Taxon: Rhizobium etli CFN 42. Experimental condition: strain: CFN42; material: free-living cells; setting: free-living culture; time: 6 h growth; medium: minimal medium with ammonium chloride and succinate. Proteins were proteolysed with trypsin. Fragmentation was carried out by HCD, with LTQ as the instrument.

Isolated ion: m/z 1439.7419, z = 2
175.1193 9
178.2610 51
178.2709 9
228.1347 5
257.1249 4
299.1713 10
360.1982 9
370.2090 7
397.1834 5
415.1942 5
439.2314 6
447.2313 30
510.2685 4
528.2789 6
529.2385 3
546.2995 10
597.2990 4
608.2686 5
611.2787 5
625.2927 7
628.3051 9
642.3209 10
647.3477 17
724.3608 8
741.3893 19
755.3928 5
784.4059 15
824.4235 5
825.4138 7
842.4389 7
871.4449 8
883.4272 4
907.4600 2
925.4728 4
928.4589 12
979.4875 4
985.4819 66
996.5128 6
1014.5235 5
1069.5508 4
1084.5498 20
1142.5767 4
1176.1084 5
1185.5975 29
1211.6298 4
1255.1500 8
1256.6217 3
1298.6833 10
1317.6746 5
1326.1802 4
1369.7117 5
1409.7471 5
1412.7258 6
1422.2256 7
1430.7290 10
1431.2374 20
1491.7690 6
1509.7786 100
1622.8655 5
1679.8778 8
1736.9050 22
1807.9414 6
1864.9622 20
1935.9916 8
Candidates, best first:
* INAASANVTTAGAGGLPNLTVGGSHTVSGQR (prob. 99%)
PTMs: none
Share of listed intensity explained: 84%
Bonds covered: 28 of 30
Species: Rhizobium etli
Neutral mass: 2877.469 Da
Residues whose order the peaks leave open: I1-N2, G29-Q30
Annotation: 175.1193 = y1; 228.1347 = b2; 257.1249 = internal-NAA; 299.1713 = b3; 360.1982 = y3; 370.2090 = b4; 439.2314 = b5-H2O; 447.2313 = y4; 510.2685 = b6-H2O; 528.2789 = b6; 546.2995 = y5; 625.2927 = b7-NH3; 642.3209 = b7; 647.3477 = y6; 724.3608 = b8-NH3; 741.3893 = b8; 755.3928 = y15++; 784.4059 = y7; 824.4235 = b9-H2O; 825.4138 = b9-NH3; 842.4389 = b9; 871.4449 = y8; 925.4728 = b10-H2O; 928.4589 = y9; 985.4819 = y10; 996.5128 = b11-H2O; 1014.5235 = b11; 1069.5508 = y23++; 1084.5498 = y11; 1142.5767 = b13; 1176.1084 = y25++; 1185.5975 = y12; 1211.6298 = y26++; 1255.1500 = y27++; 1256.6217 = b15; 1298.6833 = y13; 1317.6746 = y29-NH3++; 1326.1802 = y29++; 1369.7117 = b16; 1412.7258 = y14; 1430.7290 = parent-H2O++; 1431.2374 = parent-NH3++; 1491.7690 = y15-H2O; 1509.7786 = y15; 1622.8655 = y16; 1679.8778 = y17; 1736.9050 = y18; 1807.9414 = y19; 1864.9622 = y20; 1935.9916 = y21